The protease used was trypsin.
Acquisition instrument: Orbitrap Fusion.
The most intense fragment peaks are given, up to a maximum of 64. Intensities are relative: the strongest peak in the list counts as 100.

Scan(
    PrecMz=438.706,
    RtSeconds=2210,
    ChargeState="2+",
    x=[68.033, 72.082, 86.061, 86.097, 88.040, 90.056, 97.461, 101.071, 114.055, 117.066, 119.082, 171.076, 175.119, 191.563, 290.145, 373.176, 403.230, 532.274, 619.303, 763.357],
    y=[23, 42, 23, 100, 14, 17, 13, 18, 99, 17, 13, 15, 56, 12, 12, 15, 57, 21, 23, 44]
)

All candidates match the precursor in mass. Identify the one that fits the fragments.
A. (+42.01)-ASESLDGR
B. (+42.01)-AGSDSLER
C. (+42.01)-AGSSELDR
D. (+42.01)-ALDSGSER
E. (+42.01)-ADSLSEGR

Best fit: C

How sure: 99%
Peak annotations: a1 = 86.061; imm(L/I) = 86.097; imm(D) = 88.040; b1 = 114.055; b2 = 171.076; y1 = 175.119; y2 = 290.145; y7-H2O(2+) = 373.176; y3 = 403.230; y4 = 532.274; y5 = 619.303; y7 = 763.357